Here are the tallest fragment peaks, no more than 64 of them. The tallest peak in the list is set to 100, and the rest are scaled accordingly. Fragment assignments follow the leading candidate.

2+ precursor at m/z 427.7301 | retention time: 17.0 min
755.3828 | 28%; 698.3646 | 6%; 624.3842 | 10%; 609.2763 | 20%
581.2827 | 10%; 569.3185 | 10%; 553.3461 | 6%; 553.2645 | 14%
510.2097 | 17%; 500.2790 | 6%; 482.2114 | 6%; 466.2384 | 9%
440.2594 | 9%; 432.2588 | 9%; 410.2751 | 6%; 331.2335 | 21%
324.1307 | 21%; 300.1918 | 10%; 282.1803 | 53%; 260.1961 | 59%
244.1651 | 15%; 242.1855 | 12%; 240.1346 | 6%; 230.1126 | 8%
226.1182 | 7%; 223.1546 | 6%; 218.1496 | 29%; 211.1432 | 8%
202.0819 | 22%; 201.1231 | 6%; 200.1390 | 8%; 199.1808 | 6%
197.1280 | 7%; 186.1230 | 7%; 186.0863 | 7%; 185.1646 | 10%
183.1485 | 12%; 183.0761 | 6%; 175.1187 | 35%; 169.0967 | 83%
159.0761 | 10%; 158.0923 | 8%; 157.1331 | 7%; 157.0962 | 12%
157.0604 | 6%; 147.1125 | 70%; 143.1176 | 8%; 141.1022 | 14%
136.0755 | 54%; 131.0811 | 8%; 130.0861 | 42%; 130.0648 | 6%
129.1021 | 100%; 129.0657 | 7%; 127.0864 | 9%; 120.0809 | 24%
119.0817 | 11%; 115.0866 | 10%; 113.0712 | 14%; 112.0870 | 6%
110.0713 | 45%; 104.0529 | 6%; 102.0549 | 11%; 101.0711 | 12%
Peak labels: immonium E at 102.0549, immonium H at 110.0713, a2+ at 129.1021, y1-NH3+ at 130.0861, y1+ at 147.1125, b2+ at 157.0962, int GEH at 324.1307, y3+ at 432.2588, int GEHW at 510.2097, y4+ at 569.3185, a5+ at 581.2827, b5+ at 609.2763, y5+ at 698.3646, y6+ at 755.3828
Best candidate: VGEHWVK 99%
Modifications: none; Theoretical neutral mass: 853.4446 Da; Error: +1.2 ppm; Matched intensity: 36%; Backbone bonds with an ion: 6 of 6; Protein: Thioredoxin domain-containing protein (PCOR1329_LOCUS62105, A0ABN9VZ49); Residues: 97-103

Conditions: The specimen is from Prorocentrum donghaiense. Proteins were proteolysed with trypsin. For these measurements the instrument was Q Exactive HF and fragmentation was done by HCD.